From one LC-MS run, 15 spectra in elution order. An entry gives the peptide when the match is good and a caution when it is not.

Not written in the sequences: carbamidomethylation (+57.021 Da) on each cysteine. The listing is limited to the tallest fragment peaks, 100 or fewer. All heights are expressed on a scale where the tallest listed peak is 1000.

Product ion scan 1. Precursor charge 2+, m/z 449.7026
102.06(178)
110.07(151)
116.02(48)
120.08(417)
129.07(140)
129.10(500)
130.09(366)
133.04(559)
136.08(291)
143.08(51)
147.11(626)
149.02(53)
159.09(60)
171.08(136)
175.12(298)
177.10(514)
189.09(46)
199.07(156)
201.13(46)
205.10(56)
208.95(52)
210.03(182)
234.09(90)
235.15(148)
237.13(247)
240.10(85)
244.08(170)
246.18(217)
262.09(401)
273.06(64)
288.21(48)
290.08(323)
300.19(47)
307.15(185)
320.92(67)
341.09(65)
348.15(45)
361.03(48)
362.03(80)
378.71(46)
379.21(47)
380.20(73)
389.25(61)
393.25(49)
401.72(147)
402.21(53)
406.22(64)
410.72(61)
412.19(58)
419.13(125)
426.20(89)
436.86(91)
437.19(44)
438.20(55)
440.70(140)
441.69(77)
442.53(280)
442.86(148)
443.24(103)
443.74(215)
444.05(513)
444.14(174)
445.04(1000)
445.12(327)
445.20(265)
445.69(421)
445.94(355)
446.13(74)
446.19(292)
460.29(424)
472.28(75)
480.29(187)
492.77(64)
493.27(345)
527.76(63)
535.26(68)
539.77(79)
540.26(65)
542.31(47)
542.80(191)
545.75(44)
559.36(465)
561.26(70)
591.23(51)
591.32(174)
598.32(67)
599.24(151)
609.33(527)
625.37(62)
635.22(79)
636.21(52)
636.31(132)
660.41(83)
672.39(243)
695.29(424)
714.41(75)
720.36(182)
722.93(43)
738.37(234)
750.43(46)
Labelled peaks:
mz,ion
147.11,y1
246.18,y2
393.25,y3
480.29,y4
609.33,y5
738.37,y6
290.08,b2
419.13,b3
129.10,y1-H2O
130.09,y1-NH3
591.32,y5-H2O
720.36,y6-H2O
635.22,b5-H2O
133.04,a1
262.09,a2
440.70,precursor-H2O++
102.06,Imm-E
120.08,Imm-F
Top hit: CEESFVK
Reliability: 0.99
Could also be: none close
Theoretical neutral mass: 897.3902 Da
Explained intensity: 30%

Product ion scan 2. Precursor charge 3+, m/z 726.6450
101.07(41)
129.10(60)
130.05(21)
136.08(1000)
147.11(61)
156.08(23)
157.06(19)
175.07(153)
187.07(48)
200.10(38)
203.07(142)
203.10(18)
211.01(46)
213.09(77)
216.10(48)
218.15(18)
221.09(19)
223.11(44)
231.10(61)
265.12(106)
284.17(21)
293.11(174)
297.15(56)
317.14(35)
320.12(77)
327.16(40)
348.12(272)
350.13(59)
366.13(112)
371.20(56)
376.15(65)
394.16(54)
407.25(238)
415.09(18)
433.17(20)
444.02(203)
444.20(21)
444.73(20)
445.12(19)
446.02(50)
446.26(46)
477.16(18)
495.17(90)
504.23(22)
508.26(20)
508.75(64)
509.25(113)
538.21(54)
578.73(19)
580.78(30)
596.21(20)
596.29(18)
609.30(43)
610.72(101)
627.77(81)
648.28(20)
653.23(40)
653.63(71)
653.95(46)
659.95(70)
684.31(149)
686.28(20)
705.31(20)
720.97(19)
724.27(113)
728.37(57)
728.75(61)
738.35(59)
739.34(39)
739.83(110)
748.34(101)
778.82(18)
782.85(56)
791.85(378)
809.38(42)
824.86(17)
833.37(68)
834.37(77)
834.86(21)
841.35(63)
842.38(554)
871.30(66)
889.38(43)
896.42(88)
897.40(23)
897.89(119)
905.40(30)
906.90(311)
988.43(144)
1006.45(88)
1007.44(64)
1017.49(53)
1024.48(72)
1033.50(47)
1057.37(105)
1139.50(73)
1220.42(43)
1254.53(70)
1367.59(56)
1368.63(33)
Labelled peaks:
mz,ion
147.11,y1
284.17,y2
371.20,y3
508.26,y4
738.35,y6
809.38,y7
896.42,y8
1024.48,y9
1139.50,y10
1254.53,y11
627.77,y11++
684.31,y12++
748.34,y13++
791.85,y14++
842.38,y15++
906.90,y16++
988.43,y17++
203.07,b2
366.13,b3
495.17,b4
129.10,y1-H2O
1007.44,y9-NH3
504.23,y9-NH3++
739.34,y13-H2O++
739.83,y13-NH3++
782.85,y14-H2O++
833.37,y15-H2O++
897.89,y16-H2O++
348.12,b3-H2O
477.16,b4-H2O
175.07,a2
720.97,precursor-NH3+++
203.10,internal ET-CO
213.09,internal ET-H2O
216.10,internal SQ
231.10,internal ET
265.12,internal YE-CO
293.11,internal YE
317.14,internal TSQ
376.15,internal YET-H2O
394.16,internal YET
101.07,Imm-Q
136.08,Imm-Y
Top hit: DSYETSQLDDQSAETHSHK
Reliability: 0.99
Could also be: none close
Theoretical neutral mass: 2176.9145 Da
Explained intensity: 65%
Taxon: Homo sapiens

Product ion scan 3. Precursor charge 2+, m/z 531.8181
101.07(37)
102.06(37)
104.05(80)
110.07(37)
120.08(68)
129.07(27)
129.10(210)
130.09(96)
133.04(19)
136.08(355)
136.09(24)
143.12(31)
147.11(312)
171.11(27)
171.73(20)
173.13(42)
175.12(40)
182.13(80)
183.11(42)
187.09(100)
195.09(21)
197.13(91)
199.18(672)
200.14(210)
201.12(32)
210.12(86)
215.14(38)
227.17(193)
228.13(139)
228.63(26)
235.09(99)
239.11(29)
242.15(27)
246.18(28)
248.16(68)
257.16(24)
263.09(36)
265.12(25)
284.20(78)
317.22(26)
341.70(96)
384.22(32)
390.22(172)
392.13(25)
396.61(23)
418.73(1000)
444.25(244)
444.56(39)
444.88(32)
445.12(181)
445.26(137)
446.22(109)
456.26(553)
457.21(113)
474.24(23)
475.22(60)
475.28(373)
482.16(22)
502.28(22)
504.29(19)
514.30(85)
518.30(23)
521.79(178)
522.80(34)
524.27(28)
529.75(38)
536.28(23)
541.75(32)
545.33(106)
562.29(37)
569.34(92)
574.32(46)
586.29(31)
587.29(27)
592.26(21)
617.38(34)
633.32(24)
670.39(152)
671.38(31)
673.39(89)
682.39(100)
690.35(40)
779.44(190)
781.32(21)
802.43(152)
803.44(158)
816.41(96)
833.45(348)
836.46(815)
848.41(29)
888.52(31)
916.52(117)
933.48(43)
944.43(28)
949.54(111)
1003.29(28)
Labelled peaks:
mz,ion
147.11,y1
317.22,y3
545.33,y5
682.39,y6
341.70,y6++
779.44,y7
390.22,y7++
836.46,y8
418.73,y8++
949.54,y9
475.28,y9++
227.17,b2
284.20,b3
518.30,b5
617.38,b6
803.44,b8
916.52,b9
129.10,y1-H2O
130.09,y1-NH3
199.18,a2
143.12,internal LG-CO
171.11,internal LG
102.06,Imm-E
110.07,Imm-H
Top hit: LLGPHVEGLK
Reliability: 0.99
Could also be: none close
Theoretical neutral mass: 1061.6233 Da
Explained intensity: 48%
Taxon: Homo sapiens

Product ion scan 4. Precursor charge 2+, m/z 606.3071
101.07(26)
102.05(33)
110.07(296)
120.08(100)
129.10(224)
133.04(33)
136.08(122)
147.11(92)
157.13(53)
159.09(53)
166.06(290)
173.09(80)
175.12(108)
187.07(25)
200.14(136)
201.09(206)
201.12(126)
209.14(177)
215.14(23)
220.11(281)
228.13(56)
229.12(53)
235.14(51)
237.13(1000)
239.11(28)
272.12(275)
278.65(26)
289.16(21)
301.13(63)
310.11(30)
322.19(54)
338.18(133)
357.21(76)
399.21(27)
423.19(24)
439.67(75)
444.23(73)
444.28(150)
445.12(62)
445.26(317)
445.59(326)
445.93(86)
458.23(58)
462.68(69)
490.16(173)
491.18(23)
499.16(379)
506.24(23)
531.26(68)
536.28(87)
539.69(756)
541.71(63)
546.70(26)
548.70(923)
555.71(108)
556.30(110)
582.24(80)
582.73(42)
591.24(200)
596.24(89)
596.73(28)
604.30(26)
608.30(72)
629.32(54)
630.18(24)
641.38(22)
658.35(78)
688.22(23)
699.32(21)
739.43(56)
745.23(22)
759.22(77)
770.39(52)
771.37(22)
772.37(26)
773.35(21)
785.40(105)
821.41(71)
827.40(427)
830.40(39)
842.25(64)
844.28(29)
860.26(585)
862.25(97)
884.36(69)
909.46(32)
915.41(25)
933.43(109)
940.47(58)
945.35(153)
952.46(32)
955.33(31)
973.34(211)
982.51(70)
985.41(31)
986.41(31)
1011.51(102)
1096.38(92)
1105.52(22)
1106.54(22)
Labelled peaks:
mz,ion
175.12,y1
536.28,y4
770.39,y6
827.40,y7
201.09,b2
272.12,b3
173.09,a2
102.05,Imm-E
136.08,Imm-Y
Top hit: AEAIGYAYPTR
Reliability: 0.90
Could also be: none close
Theoretical neutral mass: 1210.5982 Da
Explained intensity: 12%
Taxon: Homo sapiens

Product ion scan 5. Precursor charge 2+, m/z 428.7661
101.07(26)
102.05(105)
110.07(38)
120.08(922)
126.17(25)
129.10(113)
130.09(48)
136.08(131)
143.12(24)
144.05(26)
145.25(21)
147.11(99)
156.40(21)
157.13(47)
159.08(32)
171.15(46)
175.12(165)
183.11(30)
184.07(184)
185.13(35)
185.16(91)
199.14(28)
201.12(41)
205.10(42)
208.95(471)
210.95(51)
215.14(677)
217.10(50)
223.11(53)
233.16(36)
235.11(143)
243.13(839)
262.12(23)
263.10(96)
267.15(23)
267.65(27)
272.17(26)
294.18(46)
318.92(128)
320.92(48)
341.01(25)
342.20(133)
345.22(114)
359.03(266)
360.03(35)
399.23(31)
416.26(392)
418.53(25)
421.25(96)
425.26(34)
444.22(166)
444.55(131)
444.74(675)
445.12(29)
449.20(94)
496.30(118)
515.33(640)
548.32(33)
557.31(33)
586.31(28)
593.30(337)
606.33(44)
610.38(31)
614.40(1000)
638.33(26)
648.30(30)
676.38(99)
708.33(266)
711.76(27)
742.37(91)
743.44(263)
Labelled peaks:
mz,ion
175.12,y1
345.22,y3
416.26,y4
515.33,y5
614.40,y6
743.44,y7
243.13,b2
342.20,b3
399.23,y4-NH3
215.14,a2
171.15,internal VV-CO
199.14,internal VV
102.05,Imm-E
Top hit: LEVVAGLR
Reliability: 0.99
Could also be: none close
Theoretical neutral mass: 855.5178 Da
Explained intensity: 43%
Taxon: Homo sapiens

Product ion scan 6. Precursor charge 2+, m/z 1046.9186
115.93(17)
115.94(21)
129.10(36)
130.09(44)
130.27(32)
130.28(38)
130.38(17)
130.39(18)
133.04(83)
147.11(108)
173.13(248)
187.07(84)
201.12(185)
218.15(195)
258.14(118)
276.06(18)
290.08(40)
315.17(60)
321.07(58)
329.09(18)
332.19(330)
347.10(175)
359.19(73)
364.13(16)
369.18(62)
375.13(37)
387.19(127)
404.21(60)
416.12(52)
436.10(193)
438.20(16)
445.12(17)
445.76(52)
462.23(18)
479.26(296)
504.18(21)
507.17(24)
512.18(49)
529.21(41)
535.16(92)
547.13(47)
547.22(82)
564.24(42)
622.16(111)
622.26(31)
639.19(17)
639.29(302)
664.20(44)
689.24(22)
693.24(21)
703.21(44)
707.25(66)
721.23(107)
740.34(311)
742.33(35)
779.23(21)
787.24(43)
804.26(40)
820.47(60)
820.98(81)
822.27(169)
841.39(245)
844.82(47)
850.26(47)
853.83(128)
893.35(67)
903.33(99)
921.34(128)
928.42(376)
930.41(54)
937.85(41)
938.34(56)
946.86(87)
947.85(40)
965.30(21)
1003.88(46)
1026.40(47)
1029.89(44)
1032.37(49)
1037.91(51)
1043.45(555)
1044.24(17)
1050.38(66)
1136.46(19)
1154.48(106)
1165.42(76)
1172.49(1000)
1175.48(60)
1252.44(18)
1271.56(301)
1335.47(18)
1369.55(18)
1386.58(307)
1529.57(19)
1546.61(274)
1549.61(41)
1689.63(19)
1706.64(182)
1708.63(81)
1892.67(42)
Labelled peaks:
mz,ion
147.11,y1
218.15,y2
332.19,y3
479.26,y4
639.29,y5
740.34,y6
841.39,y7
928.42,y8
1043.45,y9
1172.49,y10
1271.56,y11
1386.58,y12
1546.61,y13
1706.64,y14
853.83,y14++
946.86,y16++
201.12,b2
258.14,b3
387.19,b4
547.22,b5
707.25,b6
822.27,b7
921.34,b8
1050.38,b9
1165.42,b10
1252.44,b11
129.10,y1-H2O
130.09,y1-NH3
315.17,y3-NH3
462.23,y4-NH3
622.26,y5-NH3
1154.48,y10-H2O
1369.55,y12-NH3
1529.57,y13-NH3
1689.63,y14-NH3
844.82,y14-H2O++
937.85,y16-H2O++
938.34,y16-NH3++
369.18,b4-H2O
529.21,b5-H2O
689.24,b6-H2O
804.26,b7-H2O
903.33,b8-H2O
1032.37,b9-H2O
173.13,a2
359.19,a4
893.35,a8
1037.91,precursor-H2O++
187.07,internal GE
276.06,internal CD
290.08,internal EC
321.07,internal CC
329.09,internal GEC-H2O
347.10,internal GEC
375.13,internal CDV
436.10,internal CCD
504.18,internal CDVE
535.16,internal CCDV
133.04,Imm-C(cam)
Top hit: SLGECCDVEDSTTCFNAK
Reliability: 0.99
Could also be: none close
Theoretical neutral mass: 2091.8184 Da
Explained intensity: 83%
Taxon: Homo sapiens

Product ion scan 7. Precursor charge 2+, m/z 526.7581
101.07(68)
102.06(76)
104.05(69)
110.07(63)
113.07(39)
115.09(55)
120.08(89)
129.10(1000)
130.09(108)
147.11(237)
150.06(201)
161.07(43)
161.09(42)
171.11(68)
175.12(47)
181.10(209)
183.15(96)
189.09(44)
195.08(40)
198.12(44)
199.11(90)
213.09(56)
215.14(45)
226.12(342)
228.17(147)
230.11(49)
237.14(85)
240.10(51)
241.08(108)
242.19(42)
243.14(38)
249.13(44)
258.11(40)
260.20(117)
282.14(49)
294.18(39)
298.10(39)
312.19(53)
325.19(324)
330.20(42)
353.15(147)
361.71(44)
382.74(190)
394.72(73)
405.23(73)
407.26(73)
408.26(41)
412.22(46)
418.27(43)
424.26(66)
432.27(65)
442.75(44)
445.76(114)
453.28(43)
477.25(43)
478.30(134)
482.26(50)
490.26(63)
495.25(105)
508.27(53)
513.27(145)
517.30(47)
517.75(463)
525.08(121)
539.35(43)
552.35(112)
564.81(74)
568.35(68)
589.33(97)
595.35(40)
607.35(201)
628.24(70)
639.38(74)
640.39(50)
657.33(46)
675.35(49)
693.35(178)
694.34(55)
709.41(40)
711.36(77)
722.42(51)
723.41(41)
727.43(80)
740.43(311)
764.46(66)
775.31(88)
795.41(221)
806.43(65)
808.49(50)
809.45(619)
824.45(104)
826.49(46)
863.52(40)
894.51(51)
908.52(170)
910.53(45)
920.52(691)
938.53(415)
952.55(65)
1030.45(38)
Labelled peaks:
mz,ion
147.11,y1
260.20,y2
407.26,y3
478.30,y4
607.35,y5
795.41,y7
258.11,b2
129.10,y1-H2O
130.09,y1-NH3
242.19,y2-H2O
589.33,y5-H2O
240.10,b2-H2O
241.08,b2-NH3
298.10,b3-NH3
628.24,b6-H2O
775.31,b7-H2O
101.07,a1
230.11,a2
517.75,precursor-H2O++
102.06,Imm-E
104.05,Imm-M
120.08,Imm-F
Top hit: QEGMEAFLK
Reliability: 0.99
Could also be: none close
Theoretical neutral mass: 1051.5008 Da
Explained intensity: 31%
Taxon: Homo sapiens

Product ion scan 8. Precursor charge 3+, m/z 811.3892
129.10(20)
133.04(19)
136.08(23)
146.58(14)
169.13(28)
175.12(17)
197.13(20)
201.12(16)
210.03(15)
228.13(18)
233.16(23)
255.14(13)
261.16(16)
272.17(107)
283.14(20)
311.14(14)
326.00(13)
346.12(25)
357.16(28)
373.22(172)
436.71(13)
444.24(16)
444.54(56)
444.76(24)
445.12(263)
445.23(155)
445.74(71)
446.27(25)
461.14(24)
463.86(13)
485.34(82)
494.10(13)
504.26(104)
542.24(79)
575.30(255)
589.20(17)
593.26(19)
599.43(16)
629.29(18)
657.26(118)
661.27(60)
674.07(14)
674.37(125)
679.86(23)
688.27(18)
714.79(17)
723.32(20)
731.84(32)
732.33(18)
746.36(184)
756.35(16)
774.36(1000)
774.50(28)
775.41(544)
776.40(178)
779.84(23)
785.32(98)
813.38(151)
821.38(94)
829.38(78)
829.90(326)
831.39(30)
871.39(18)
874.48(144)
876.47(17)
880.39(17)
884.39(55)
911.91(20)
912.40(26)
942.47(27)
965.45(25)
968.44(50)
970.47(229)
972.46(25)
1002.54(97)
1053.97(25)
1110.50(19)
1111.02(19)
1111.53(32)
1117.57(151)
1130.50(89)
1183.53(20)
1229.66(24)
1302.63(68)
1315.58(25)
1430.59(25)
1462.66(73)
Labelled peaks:
mz,ion
175.12,y1
272.17,y2
373.22,y3
504.26,y4
575.30,y5
674.37,y6
775.41,y7
874.48,y8
1002.54,y9
1117.57,y10
1302.63,y12
1462.66,y13
731.84,y13++
829.90,y15++
661.27,b5
774.36,b6
970.47,b8
1130.50,b9
1315.58,b11
1430.59,b12
779.84,b13++
829.38,b14++
255.14,y2-NH3
723.32,y13-NH3++
821.38,y15-NH3++
756.35,b6-H2O
871.39,b15-NH3++
746.36,a6
169.13,internal PV-CO
197.13,internal PV
201.12,internal SI
228.13,internal QV
346.12,internal CGQ
357.16,internal PVC
461.14,internal CGQD
542.24,internal PVCGQ
657.26,internal PVCGQD
133.04,Imm-C(cam)
Top hit: RQECSIPVCGQDQVTVAMTPR
Reliability: 0.99
Could also be: none close
Theoretical neutral mass: 2431.1406 Da
Explained intensity: 70%
Taxon: Homo sapiens

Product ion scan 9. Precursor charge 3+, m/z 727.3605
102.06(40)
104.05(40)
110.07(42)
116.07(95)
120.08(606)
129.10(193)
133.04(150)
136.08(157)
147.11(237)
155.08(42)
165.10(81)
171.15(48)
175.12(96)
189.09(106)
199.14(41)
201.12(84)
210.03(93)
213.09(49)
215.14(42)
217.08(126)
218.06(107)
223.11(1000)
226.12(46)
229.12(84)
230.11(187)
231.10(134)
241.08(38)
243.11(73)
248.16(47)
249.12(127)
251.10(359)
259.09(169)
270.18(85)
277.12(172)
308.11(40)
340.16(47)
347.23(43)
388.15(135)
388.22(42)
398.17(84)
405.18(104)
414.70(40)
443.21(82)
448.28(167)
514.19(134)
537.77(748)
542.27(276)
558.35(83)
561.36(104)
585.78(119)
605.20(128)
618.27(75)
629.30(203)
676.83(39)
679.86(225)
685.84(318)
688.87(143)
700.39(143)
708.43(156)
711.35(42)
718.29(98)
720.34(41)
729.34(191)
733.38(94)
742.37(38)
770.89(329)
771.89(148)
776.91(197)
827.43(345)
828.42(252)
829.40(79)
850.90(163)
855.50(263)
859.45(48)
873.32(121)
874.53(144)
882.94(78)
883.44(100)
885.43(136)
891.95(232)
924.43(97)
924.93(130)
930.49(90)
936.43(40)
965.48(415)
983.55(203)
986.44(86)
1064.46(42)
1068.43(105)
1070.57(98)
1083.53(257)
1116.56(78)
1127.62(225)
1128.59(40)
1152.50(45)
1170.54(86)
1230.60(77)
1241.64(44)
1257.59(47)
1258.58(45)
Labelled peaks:
mz,ion
147.11,y1
248.16,y2
874.53,y8
776.91,y14++
827.43,y15++
891.95,y16++
965.48,y17++
251.10,b2
398.17,b3
129.10,y1-H2O
116.07,y2-NH3++
882.94,y16-H2O++
883.44,y16-NH3++
223.11,a2
270.18,internal GVI
102.06,Imm-E
120.08,Imm-F
133.04,Imm-C(cam)
136.08,Imm-Y
Top hit: SYFETSSECSKPGVIFLTK
Reliability: 0.90
Could also be: none close
Theoretical neutral mass: 2179.0507 Da
Explained intensity: 32%
Taxon: Homo sapiens

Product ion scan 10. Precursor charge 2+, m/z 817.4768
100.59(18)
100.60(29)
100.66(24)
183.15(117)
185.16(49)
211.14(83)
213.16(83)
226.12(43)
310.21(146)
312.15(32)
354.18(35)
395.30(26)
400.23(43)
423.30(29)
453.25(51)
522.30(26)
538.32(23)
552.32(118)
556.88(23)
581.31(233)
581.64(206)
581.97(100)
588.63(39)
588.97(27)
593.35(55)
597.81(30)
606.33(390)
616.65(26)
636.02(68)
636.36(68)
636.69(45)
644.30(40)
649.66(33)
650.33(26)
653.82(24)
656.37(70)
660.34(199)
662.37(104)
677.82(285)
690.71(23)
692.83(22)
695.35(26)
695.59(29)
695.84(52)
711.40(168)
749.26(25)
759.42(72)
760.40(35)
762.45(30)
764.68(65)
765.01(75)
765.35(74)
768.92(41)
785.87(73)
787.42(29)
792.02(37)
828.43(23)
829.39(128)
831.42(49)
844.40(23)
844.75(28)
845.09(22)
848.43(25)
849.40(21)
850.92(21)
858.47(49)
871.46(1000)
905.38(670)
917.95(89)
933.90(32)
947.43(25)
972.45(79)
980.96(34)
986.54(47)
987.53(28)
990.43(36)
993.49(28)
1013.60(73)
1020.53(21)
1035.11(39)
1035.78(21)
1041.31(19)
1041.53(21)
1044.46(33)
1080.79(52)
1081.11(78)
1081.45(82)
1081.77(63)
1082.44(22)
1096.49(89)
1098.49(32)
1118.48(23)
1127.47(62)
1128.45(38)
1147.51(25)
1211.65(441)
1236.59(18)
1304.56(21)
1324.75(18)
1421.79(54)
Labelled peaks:
mz,ion
400.23,y3
660.34,y5
759.42,y6
858.47,y7
986.54,y8
1211.65,y10
606.33,y10++
1324.75,y11
1421.79,y12
711.40,y12++
213.16,b2
310.21,b3
423.30,b4
597.81,y10-NH3++
185.16,a2
395.30,a4
354.18,internal PQQ
453.25,internal PQQV
Top hit: VLPIPQQVVPYPQR
Reliability: 0.99
Could also be: none close
Theoretical neutral mass: 1632.9352 Da
Explained intensity: 25%
Taxon: Homo sapiens

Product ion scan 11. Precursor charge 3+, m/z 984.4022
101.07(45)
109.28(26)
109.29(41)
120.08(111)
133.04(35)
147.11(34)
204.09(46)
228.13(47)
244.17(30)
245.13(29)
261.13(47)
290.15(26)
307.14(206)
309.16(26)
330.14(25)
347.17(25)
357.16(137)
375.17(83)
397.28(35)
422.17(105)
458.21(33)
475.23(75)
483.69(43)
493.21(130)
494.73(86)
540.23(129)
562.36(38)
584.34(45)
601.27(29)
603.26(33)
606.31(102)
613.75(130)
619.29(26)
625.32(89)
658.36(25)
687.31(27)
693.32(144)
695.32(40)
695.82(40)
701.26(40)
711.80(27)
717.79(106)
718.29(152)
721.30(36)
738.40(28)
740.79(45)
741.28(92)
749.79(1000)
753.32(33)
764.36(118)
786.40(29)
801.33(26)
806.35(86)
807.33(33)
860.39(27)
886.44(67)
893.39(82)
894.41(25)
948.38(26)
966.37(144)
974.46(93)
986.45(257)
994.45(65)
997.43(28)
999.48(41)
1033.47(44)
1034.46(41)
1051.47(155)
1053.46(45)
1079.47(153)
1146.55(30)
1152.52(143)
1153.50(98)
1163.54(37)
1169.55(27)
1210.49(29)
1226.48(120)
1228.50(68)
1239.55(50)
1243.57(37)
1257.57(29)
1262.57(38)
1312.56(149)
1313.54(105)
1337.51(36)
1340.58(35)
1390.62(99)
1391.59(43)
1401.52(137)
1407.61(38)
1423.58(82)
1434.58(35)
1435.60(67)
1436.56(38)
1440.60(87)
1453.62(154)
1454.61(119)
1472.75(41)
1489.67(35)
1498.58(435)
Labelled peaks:
mz,ion
147.11,y1
307.14,y2
1401.52,y11
701.26,y11++
1498.58,y12
749.79,y12++
357.16,b3
458.21,b4
806.35,b7
966.37,b8
1079.47,b9
1453.62,b12
1434.58,y12-CH4SO
717.79,y12-CH4SO++
740.79,y12-H2O++
741.28,y12-NH3++
603.26,b5-H2O
1435.60,b12-H2O
133.04,a1
1051.47,a9
309.16,internal NPP
375.17,internal M[Oxidation]LN
101.07,Imm-Q
120.08,Imm-F
718.29,y12-CH4SO++ M+1
Top hit: CPVTYGQCLM[Oxidation]LNPPNFCEM[Oxidation]DGQCK
Reliability: 0.85
Could also be: none close
Theoretical neutral mass: 2950.1887 Da
Explained intensity: 44%
Taxon: Homo sapiens

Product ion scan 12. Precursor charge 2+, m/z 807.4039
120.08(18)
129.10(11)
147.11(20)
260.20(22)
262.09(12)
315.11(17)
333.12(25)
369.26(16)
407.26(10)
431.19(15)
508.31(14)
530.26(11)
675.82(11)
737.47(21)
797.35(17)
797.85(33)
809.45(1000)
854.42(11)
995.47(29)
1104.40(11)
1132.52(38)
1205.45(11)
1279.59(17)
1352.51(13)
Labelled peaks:
mz,ion
854.42,y7
120.08,Imm-F
Top hit: MVTLDSIYFQPGSR
Reliability: 0.60
Could also be: none close

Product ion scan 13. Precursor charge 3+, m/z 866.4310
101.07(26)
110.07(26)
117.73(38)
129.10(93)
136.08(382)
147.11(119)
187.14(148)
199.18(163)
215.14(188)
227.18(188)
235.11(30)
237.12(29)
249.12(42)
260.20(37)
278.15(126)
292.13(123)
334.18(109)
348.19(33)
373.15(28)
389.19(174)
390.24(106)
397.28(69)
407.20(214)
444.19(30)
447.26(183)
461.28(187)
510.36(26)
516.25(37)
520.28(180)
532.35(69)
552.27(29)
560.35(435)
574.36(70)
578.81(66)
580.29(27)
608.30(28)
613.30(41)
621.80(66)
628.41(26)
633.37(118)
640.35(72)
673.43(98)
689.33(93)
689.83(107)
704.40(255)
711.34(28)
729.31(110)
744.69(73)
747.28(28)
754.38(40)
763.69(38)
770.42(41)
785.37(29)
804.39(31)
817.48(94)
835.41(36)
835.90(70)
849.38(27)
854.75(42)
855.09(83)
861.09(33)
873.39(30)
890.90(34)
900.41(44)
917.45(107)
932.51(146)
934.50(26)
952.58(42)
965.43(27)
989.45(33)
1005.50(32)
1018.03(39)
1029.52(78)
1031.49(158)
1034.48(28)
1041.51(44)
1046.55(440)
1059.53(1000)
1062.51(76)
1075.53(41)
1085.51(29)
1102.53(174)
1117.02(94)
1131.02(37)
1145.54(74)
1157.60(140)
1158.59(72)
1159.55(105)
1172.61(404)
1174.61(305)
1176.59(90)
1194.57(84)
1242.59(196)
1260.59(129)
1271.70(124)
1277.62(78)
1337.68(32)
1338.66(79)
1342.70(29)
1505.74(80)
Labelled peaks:
mz,ion
147.11,y1
278.15,y2
407.20,y3
520.28,y4
633.37,y5
704.40,y6
817.48,y7
932.51,y8
1046.55,y9
1174.61,y10
1337.68,y11
1242.59,y21++
227.18,b2
640.35,b5
754.38,b6
917.45,b7
1031.49,b8
516.25,b8++
1102.53,b9
1159.55,b10
1260.59,b11
890.90,b15++
129.10,y1-H2O
389.19,y3-H2O
1029.52,y9-NH3
578.81,y10-H2O++
711.34,y12-NH3++
1085.51,b9-NH3
621.80,b11-H2O++
199.18,a2
292.13,internal YQ
101.07,Imm-Q
110.07,Imm-H
136.08,Imm-Y
Top hit: IIFHENYNAGTYQNDIALIEMK
Reliability: 0.99
Could also be: none close
Theoretical neutral mass: 2596.2632 Da
Explained intensity: 44%
Taxon: Homo sapiens

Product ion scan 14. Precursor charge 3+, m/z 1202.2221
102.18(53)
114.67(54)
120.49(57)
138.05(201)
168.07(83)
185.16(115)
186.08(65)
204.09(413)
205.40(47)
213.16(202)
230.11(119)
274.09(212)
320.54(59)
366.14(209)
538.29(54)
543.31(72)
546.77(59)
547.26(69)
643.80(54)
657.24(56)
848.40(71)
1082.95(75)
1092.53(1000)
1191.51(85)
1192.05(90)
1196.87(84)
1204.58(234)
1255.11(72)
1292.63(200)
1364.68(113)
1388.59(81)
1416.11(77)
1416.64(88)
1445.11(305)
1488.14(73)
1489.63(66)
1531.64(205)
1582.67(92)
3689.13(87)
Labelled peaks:
mz,ion
848.40,y10
1092.53,y12
546.77,y12++
1292.63,y14
1416.11,y28++
1488.14,y30++
1531.64,y31++
213.16,b2
543.31,b5
1191.51,b23-H2O++
185.16,a2
230.11,internal TQ
Top hit: VLTQTSSGGFCGNDGFMHMTLASLPFGGVGASGMGR
Reliability: 0.60
Could also be: none close

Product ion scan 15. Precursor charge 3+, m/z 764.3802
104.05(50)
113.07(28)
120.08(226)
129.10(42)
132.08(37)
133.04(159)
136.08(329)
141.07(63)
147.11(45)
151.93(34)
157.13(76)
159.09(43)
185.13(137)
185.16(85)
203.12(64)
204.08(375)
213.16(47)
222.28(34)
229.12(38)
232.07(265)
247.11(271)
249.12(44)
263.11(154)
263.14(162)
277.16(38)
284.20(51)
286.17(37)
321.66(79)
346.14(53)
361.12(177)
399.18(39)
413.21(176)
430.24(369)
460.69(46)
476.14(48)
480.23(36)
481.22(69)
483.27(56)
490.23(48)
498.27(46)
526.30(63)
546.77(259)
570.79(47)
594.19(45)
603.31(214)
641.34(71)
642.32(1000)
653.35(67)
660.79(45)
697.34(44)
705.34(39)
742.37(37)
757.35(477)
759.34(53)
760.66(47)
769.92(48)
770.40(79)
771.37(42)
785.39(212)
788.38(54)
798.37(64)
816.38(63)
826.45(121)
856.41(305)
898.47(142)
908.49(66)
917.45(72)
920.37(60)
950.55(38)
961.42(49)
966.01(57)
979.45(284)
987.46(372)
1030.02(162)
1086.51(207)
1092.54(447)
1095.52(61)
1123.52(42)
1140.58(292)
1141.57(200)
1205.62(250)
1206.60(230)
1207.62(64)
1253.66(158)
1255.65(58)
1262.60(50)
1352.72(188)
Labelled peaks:
mz,ion
430.24,y4
642.32,y6
321.66,y6++
757.35,y7
856.41,y8
987.46,y9
1086.51,y10
816.38,b9
979.45,b10
1092.54,b11
1205.62,b12
413.21,y4-NH3
798.37,b9-H2O
185.16,internal LV-CO
213.16,internal LV
277.16,internal YI
346.14,internal MVD
104.05,Imm-M
120.08,Imm-F
136.08,Imm-Y
Top hit: FPGAVDGATYILVMVDPDAPSR
Reliability: 0.90
Could also be: none close
Theoretical neutral mass: 2290.1304 Da
Explained intensity: 44%
Taxon: Homo sapiens

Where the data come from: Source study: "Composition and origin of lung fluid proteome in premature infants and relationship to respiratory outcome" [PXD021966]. Material from Homo sapiens was analysed. Protease for the digest: trypsin. Which instrument and fragmentation? Q Exactive and HCD.